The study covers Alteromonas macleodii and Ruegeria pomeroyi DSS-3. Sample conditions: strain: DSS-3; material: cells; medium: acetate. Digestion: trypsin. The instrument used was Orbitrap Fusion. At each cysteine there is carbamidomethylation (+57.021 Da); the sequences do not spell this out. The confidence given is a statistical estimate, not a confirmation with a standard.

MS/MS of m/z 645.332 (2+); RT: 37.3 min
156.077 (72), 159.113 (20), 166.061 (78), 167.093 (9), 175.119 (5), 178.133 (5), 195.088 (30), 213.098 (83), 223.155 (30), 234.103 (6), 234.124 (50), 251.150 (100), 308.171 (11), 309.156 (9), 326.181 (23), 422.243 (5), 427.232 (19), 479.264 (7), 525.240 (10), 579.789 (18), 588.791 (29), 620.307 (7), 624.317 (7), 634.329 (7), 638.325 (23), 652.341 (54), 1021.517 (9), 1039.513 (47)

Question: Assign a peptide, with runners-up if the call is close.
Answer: IHGTTQPQTIGH, probability 99%

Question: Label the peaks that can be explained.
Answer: 251.150 [b2], 213.098 [y2], 156.077 [y1], 652.341 [y6], 1039.513 [y10], 195.088 [y2-H2O], 223.155 [a2], 588.791 [y11 2+], 638.325 [b6], 326.181 [y3], 427.232 [y4], 579.789 [y11-H2O 2+], 308.171 [b3], 634.329 [y6-H2O]

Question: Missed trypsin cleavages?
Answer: Missed cleavages: none.

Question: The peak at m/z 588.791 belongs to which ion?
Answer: Identity of m/z 588.791: y11 2+ - the last 11 residues (HGTTQPQTIGH), charge 2+.